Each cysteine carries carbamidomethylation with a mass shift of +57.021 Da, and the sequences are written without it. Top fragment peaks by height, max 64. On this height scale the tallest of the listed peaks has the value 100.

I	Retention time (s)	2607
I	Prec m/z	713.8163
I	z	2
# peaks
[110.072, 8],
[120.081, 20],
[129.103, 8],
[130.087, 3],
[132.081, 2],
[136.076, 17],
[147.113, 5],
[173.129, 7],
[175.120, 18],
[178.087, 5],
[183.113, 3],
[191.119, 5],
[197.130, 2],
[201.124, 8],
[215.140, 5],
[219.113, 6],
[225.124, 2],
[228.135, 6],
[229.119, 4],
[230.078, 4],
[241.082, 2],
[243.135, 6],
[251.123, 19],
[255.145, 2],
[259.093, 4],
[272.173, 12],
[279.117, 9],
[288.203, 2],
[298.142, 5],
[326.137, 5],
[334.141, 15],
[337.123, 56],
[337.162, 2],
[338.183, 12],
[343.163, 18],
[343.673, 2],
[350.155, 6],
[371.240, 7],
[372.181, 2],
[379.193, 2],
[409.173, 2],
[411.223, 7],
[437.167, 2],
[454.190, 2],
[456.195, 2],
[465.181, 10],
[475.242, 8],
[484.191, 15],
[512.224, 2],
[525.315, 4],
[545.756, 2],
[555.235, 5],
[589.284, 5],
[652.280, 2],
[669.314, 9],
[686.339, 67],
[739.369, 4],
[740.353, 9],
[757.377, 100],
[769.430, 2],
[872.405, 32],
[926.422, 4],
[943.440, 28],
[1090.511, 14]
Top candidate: [Acetyl]-YMFADAPNHYR 99%
Mods: acetylation on the N-terminus
Elemental formula: C65H87N17O18S
Protein: TBC1 domain family member 22B (TBC1D22B, Q9NU19)
Order taken from the database: Y1-M2
Fragment assignments:
110.07,imm. H
120.08,imm. F
136.08,imm. Y
175.12,y1
178.09,a1
191.12,internal FA-CO
219.11,internal FA
251.12,internal MF-CO
279.12,internal MF
334.14,internal FAD
337.12,b2
338.18,y2
343.67,y5++
350.16,internal MFA
379.19,y6++
456.20,a3
465.18,internal MFAD
475.24,y3
484.19,b3
512.22,internal PNHY
545.76,y9++
555.24,b4
589.28,y4
669.31,y5-NH3
686.34,y5
740.35,y6-NH3
757.38,y6
872.41,y7
926.42,y8-NH3
943.44,y8
1090.51,y9

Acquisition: Source organism: Homo sapiens. Digestion of the proteins employed trypsin. Fragment ions were generated by HCD.